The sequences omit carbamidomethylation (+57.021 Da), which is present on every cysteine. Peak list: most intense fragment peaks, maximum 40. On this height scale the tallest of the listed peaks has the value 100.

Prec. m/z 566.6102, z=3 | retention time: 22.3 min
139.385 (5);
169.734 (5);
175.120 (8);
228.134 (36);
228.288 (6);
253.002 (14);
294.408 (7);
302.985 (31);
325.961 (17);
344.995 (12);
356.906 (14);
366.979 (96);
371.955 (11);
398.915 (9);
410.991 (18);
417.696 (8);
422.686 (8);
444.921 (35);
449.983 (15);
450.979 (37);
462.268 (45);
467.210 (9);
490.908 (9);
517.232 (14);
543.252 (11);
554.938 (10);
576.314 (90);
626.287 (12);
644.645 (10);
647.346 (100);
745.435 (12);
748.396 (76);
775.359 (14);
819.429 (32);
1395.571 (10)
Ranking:
1. LNTTTM[Oxidation]SNATANSSIR 0.90
PTMs: oxidation on M6
Mass error: +2.2 ppm
Matched intensity: 47%
Bond coverage: 7 of 15
Species: Homo sapiens
Assignments: 647.346 (y6+) | 576.314 (y5+) | 748.396 (y7+) | 462.268 (y4+) | 228.134 (b2+) | 819.429 (y8+) | 626.287 (y12-NH3++) | 175.120 (y1+)

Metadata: Sample origin: Homo sapiens. The proteins were cleaved with trypsin. Dissociation method: HCD.